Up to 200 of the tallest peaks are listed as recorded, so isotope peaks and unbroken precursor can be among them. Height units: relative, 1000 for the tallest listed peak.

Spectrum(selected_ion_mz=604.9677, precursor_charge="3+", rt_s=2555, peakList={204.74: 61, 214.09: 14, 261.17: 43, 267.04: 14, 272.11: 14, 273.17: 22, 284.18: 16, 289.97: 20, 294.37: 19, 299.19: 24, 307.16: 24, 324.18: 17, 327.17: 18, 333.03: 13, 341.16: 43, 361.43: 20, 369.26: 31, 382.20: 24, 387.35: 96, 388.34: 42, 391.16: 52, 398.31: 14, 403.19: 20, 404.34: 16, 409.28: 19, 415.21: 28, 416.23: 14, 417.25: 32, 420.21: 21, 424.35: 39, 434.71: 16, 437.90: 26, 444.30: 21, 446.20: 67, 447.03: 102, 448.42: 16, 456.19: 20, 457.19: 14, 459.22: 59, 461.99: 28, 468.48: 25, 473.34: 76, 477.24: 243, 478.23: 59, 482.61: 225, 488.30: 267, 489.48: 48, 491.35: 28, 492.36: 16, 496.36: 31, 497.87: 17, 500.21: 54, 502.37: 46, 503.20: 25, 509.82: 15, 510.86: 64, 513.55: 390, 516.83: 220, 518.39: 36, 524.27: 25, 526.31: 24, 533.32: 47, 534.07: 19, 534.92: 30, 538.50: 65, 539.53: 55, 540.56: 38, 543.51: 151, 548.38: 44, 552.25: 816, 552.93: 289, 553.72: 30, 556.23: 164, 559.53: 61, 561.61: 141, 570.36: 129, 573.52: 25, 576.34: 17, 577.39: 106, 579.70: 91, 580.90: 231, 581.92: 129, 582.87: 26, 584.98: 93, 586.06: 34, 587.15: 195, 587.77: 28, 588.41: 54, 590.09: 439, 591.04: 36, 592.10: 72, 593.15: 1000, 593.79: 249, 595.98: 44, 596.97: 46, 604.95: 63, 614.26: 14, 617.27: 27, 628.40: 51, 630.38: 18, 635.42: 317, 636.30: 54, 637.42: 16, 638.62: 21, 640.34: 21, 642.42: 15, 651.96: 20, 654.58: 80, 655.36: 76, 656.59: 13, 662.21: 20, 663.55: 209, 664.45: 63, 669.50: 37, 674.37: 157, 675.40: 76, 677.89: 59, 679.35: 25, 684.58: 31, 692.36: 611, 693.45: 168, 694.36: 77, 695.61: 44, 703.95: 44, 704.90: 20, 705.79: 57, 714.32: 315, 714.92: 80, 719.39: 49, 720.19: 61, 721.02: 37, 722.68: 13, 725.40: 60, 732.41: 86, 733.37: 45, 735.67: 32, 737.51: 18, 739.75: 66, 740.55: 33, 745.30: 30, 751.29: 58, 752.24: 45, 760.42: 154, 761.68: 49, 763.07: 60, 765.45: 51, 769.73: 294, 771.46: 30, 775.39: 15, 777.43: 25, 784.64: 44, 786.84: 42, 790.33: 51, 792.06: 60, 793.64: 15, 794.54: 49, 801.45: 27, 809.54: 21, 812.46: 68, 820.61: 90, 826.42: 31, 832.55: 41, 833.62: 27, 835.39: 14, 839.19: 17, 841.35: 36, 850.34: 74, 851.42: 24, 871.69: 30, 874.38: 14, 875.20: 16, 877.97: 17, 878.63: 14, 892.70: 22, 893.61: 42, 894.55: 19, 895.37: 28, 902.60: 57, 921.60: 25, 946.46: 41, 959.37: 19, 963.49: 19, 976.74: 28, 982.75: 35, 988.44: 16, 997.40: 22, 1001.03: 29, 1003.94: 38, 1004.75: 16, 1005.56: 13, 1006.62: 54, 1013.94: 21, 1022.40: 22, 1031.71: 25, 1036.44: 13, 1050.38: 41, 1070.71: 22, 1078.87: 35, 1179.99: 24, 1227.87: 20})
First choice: EHGADALVVASAGFTPDR 0.99
Modifications: none
Elemental formula: C78H121N23O27
Bond coverage: 6 of 17
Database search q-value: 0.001
Organism: Acanthamoeba castellanii
Peptide ends: one end was not made by the enzyme
Stretches of unproven order: E1-V9, S11-A12, P16-R18
Labelled peaks:
- 387.35: y3
- 447.03: b9(2+)
- 482.61: b10(2+)
- 488.30: y4
- 489.48: y4 isotope
- 516.83: b11-18(2+)
- 552.25: b12-18(2+)
- 561.61: b12(2+)
- 580.90: b13-18(2+)
- 590.09: b13(2+)
- 635.42: y5
- 636.30: y5 isotope
- 654.58: b14-18(2+)
- 663.55: b14(2+)
- 674.37: y6-18
- 675.40: y6-18 isotope
- 692.36: y6
- 693.45: y6 isotope
- 714.32: b15(2+)
- 850.34: y8
- 851.42: y8 isotope

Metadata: The sample was taken from Acanthamoeba castellanii. The sample: strain: ATCC 30010; material: extracellular vesicles from culture supernatant; medium: PYG medium (proteose peptone yeast extract glucose); extract: exosome-like vesicle protein, trypsin digest, desalted. The peptides result from digestion with trypsin. Instrument: LTQ Orbitrap (fragmentation by CID). Expect fragment mass errors of up to 0.5 m/z.